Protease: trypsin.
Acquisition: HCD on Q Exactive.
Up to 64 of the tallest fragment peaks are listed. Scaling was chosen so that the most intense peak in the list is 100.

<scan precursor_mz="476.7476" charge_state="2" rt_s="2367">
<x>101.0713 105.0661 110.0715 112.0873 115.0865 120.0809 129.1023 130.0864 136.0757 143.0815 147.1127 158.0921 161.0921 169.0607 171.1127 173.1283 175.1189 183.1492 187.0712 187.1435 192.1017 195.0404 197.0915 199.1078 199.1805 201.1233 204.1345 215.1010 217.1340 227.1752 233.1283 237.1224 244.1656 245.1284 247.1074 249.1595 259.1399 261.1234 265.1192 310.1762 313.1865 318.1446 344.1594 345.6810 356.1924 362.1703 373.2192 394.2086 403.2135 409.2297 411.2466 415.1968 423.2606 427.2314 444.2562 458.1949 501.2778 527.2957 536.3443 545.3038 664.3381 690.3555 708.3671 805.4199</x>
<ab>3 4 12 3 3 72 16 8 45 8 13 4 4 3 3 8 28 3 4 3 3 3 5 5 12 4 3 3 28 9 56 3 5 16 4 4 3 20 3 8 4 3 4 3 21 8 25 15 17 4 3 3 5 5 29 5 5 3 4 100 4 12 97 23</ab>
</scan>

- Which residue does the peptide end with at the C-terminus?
  Arginine (R).

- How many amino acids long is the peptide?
  A total of 8 residues.

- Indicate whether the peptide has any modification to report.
  No reportable modification.

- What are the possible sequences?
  {"FPYTAPTR": "99%"}

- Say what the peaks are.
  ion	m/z
R-17 immonium	112.09
F immonium	120.08
Y immonium	136.08
y1-17	158.09
int. PT-28	171.11
y1	175.12
int. PT	199.11
a2	217.13
int. PY-28	233.13
int. YT-28	237.12
b2	245.13
int. YT-18	247.11
y2-17	259.14
int. PY	261.12
int. YT	265.12
int. PYT-18	344.16
y6-18^2	345.68
y3-17	356.19
int. PYT	362.17
y3	373.22
y7-18^2	394.21
y7^2	403.21
y4-17	427.23
y4	444.26
y5-18	527.30
y5	545.30
y6-18	690.36
y6	708.37
y7	805.42

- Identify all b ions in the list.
  b2.

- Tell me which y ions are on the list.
  y1, y3, y4, y5, y6 and y7.

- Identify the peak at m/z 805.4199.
  m/z: 805.4199 | Ion: y7 | Description: the last 7 residues (PYTAPTR), charge 1+